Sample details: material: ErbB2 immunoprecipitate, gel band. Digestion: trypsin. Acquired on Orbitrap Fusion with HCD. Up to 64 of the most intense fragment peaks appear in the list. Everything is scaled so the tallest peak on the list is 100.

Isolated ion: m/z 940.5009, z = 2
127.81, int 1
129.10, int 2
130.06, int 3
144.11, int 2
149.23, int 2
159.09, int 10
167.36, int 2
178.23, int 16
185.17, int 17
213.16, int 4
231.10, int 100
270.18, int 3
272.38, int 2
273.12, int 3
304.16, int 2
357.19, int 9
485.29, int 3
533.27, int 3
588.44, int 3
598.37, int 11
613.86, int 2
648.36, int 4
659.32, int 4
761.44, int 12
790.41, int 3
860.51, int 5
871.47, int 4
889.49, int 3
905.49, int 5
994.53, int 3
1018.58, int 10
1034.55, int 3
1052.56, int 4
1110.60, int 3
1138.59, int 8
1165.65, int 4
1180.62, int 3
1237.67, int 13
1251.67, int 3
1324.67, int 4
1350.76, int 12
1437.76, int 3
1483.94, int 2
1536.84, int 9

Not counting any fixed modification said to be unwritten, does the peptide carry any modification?
Modifications to report: none.

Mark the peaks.
y2: 231.10
b2: 213.16
b3: 270.18
b9: 790.41
b10: 889.49
b11: 1052.56
b12: 1180.62
b13: 1237.67
b14: 1350.76
b15: 1536.84
b10-18: 871.47
b11-18: 1034.55
a2: 185.17
internal GSGA: 273.12
internal GIW: 357.19
internal KGIW: 485.29
imm. W: 159.09

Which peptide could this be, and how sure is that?
VLGSGAFGTVYKGIWIPD (very high, 99%)

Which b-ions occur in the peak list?
b2, b3, b9, b10, b11, b12, b13, b14 and b15.

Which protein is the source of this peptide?
Receptor tyrosine-protein kinase erbB-2 (ERBB2, P04626), residues 725 to 742.

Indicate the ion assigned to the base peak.
You are looking at y2 at m/z 231.10, which corresponds to the last 2 residues (PD), charge 1+.

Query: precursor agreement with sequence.
Calc. m/z 940.5013, error -0.4 ppm.